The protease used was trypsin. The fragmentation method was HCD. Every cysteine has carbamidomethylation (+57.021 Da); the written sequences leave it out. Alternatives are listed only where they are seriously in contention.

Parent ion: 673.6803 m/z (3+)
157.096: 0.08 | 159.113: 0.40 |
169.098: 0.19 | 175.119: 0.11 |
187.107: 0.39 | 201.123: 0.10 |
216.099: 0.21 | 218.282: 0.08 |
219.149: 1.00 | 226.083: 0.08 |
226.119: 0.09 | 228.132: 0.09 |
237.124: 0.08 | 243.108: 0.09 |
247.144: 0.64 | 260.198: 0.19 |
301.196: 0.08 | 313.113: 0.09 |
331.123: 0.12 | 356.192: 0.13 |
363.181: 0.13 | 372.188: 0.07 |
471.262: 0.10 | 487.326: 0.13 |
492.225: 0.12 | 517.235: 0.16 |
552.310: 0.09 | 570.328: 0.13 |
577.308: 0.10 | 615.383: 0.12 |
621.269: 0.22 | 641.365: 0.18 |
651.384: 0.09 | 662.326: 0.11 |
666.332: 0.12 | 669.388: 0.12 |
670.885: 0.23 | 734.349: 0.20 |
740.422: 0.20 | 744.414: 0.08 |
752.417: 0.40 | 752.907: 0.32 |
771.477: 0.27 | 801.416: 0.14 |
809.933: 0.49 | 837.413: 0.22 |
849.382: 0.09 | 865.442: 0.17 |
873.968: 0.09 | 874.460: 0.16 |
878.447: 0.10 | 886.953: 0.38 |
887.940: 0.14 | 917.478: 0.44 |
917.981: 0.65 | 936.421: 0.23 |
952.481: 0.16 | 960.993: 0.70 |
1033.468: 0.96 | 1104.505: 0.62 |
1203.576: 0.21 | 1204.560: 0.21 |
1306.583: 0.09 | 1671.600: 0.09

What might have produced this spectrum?
* FVVGLGDKVAPSDIEEGMR (prob. 99%)

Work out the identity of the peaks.
175.119 = y1, 219.149 = a2, 247.144 = b2, 363.181 = y3, 492.225 = y4, 517.235 = y9 2+, 577.308 = b12-NH3 2+, 621.269 = y5, 666.332 = y12 2+, 734.349 = y6, 837.413 = y16 2+, 849.382 = y7, 878.447 = y17-NH3 2+, 886.953 = y17 2+, 936.421 = y8, 1033.468 = y9, 1104.505 = y10, 1203.576 = y11

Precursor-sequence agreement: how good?
Calculation gives m/z 673.6787, hence an error of +2.4 ppm.

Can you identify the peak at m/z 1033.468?
The peak at m/z 1033.468 belongs to y9, i.e. the last 9 residues (PSDIEEGMR), charge 1+.

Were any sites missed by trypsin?
1 skipped, after K8.

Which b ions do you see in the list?
b2.